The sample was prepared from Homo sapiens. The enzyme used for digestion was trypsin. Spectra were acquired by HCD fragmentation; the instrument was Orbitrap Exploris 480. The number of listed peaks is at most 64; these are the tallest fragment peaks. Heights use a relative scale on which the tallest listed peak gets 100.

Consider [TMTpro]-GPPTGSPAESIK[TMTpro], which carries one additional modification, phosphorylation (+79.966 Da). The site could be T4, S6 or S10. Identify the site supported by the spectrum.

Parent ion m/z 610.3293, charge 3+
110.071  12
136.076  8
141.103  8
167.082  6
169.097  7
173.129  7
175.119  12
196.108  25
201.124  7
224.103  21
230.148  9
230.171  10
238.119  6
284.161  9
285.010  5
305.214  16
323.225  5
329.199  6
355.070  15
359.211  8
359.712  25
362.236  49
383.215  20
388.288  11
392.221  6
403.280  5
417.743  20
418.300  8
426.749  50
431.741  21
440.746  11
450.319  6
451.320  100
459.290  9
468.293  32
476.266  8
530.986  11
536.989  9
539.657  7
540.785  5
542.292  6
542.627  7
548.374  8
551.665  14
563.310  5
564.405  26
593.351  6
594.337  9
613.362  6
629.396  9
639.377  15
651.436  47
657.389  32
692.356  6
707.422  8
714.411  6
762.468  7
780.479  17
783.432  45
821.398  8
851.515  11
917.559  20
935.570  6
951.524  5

The answer is S6, corresponding to [TMTpro]-GPPTGS[Phospho]PAESIK[TMTpro]. The assignment to S6 agrees with b4 at 657.389 and b5 at 714.411, while the assignment to T4 does not. Compatible with y3 at 651.436, y4 at 780.479 and y5 at 851.515: S6. Not compatible: S10.

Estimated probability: 0.99
Ions assigned: 141.103 [int. PA-CO]; 169.097 [int. PA]; 173.129 [int. SI-CO]; 201.124 [int. SI]; 305.214 [tag ion]; 362.236 [b1]; 451.320 [y1]; 459.290 [b2]; 564.405 [y2]; 629.396 [a4]; 639.377 [b4-H2O]; 651.436 [y3]; 657.389 [b4]; 714.411 [b5]; 762.468 [y4-H2O]; 780.479 [y4]; 783.432 [b6-H3PO4]; 851.515 [y5]; 951.524 [b8-H3PO4]